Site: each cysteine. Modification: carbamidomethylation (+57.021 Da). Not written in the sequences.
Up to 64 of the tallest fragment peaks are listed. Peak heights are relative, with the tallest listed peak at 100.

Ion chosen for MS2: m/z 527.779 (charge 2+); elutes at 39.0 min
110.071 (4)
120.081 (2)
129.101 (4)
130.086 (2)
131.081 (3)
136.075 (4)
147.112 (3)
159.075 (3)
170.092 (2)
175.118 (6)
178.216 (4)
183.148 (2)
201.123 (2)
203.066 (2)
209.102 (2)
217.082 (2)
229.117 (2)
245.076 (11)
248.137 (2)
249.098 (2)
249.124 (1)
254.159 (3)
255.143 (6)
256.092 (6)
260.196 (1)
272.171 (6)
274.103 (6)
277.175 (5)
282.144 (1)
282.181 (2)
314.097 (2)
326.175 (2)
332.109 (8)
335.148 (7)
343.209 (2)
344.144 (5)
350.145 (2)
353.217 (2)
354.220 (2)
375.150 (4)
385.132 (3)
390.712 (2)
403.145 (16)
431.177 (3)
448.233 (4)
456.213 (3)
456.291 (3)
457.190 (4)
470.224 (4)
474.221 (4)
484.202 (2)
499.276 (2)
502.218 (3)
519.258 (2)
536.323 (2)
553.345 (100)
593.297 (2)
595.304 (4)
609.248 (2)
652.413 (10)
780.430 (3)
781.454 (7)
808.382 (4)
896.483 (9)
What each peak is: 175.118 y1, 272.171 y2, 343.209 y3, 456.291 y4, 553.345 y5, 277.175 y5^2+, 652.413 y6, 781.454 y7, 896.483 y8, 159.075 b2, 274.103 b3, 403.145 b4, 502.218 b5, 254.159 y2-H2O, 255.143 y2-NH3, 536.323 y5-NH3, 256.092 b3-H2O, 385.132 b4-H2O, 484.202 b5-H2O, 131.081 a2, 375.150 a4, 474.221 a5, 201.123 internal EV-CO, 203.066 internal SD, 217.082 internal DE-CO, 229.117 internal EV, 245.076 internal DE, 282.181 internal PLA, 314.097 internal SDE-H2O, 332.109 internal SDE, 344.144 internal DEV, 431.177 internal SDEV
Best hit: ASDEVPLAPR - near certain
Calculated monoisotopic mass: 1053.5455 Da
Explained intensity: 75%
Bond coverage: 8 of 9
Observed mass: 1053.543 Da
Order not shown by the fragments: A1-S2

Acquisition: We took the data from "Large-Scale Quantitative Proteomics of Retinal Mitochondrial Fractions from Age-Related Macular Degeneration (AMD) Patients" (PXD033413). The specimen is from Homo sapiens. Sample details: material: retinal pigment epithelium, organelle-enriched fraction; clinical group: no AMD (Minnesota Grading System stage 1). Digestion enzyme: trypsin. Instrument for these spectra: Orbitrap Fusion Lumos.